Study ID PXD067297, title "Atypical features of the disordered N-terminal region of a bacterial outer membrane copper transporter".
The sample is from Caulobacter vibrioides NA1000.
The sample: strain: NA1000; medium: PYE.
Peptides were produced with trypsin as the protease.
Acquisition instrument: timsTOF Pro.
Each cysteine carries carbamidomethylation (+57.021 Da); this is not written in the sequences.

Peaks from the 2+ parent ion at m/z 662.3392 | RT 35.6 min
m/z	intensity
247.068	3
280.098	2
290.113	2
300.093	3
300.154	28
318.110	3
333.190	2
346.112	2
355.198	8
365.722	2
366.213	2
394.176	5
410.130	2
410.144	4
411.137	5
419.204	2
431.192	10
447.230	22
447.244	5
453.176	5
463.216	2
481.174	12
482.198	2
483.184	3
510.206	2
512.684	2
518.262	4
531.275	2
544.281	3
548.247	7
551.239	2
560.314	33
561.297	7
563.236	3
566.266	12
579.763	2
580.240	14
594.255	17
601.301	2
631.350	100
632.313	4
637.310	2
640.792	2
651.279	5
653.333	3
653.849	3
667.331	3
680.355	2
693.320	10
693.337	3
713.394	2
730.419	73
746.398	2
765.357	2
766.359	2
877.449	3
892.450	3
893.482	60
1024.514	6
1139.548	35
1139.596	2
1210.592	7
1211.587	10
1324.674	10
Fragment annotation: 333.19 is y3, 447.23 is y4, 560.31 is y5, 631.35 is y6, 730.42 is y7, 893.48 is y8, 447.24 is y8²⁺, 1024.51 is y9, 1139.55 is y10, 1210.59 is y11, 300.15 is b3, 431.19 is b4, 594.26 is b5, 693.32 is b6, 877.45 is b8, 713.39 is y7-NH3, 566.27 is a5, 653.33 is precursor-H2O²⁺, 318.11 is int. ADM, 394.18 is int. MYV, 481.17 is int. ADMY, 1211.59 is y11 13C
Best hit: IADMYVALNSAR, probability 0.99
Modifications: none | Theoretical neutral mass: 1322.6653 Da | Precursor mass error: -1.1 ppm | Backbone bonds with an ion: 9 of 11 | Protein match: Isovaleryl-CoA dehydrogenase, mitochondrial (CCNA_02254, A0A0H3C9D3) | Protein positions: 291-302 | Organism: Caulobacter vibrioides | Neutral mass: 1322.664 Da | Residues whose order the peaks leave open: S10-R12